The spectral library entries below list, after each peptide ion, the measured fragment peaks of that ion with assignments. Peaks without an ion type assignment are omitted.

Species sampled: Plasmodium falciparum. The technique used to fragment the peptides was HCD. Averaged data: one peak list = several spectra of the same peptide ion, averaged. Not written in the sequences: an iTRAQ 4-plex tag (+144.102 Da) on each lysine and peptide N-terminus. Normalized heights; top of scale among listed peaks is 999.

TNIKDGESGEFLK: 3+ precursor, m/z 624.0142
145.1084 409 tag ion
187.0714 44 internal GE
218.1617 142 a1
246.1566 106 b1
274.1884 17 y1-NH3
291.2152 999 y1
360.2003 133 b2
373.2444 112 b4²⁺
388.2319 56 internal KD
404.2994 462 y2
421.1723 30 internal SGEF
421.7520 20 b5-H2O²⁺
430.7581 716 b5²⁺
445.2897 98 a3
459.2695 96 b6²⁺
473.2846 96 b3
501.3155 23 internal IKD
523.7904 260 b7²⁺
551.3681 320 y3
558.2998 48 b8-H2O²⁺
567.3060 101 b8²⁺
574.2961 37 internal KDGE
586.8117 55 b9-H2O²⁺
595.8175 107 b9²⁺
615.3603 108 internal NIKD
618.0116 204 parent-H2O³⁺
651.3330 30 b10-H2O²⁺
660.3384 270 b10²⁺
680.4119 58 y4
699.3806 128 y10²⁺
733.8725 65 b11²⁺
737.4318 129 y5
755.9221 71 y11²⁺
812.9434 111 y12²⁺
824.4649 178 y6
860.5124 49 b5
1010.5277 187 y8
Estimated probability: 99%

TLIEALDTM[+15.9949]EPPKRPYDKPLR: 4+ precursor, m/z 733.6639
136.0757 299 immonium Y
145.1078 378 tag ion
158.0924 56 y1-NH3
175.1190 418 y1
185.1286 69 internal AL
199.1807 122 internal LI-CO
201.1236 64 internal LD-CO
215.1390 238 internal IE-CO
218.1617 234 a1
227.1756 74 internal LI
229.1185 109 internal LD
243.1339 125 internal IE
246.1576 282 b1
300.1550 90 internal ALD
314.1708 86 internal IEA
329.2304 134 y4²⁺
359.2416 495 b2
444.3319 165 a3
472.3259 438 b3
519.9878 89 y10³⁺
552.3385 840 y11³⁺
601.3693 667 b4
657.4547 845 y4
672.4065 770 b5
678.0462 130 y14³⁺
716.3862 86 y15³⁺
717.6648 208 parent-CH4SO⁴⁺
717.9162 332 parent-CH4SO⁴⁺ isotope
779.4793 164 y10²⁺
785.4917 130 b6
818.9957 53 y11-H2O²⁺
819.4930 228 y11-NH3²⁺
828.0045 999 y11²⁺
883.5225 91 y12-H2O²⁺
892.5289 95 y12²⁺
900.5169 211 b7
983.5571 64 b8-H2O
984.5679 172 y14-CH4SO²⁺
1016.5705 67 y14²⁺
1032.5944 101 y7
1042.0823 151 y15-CH4SO²⁺
1074.0804 49 y15²⁺
Estimated probability: 99%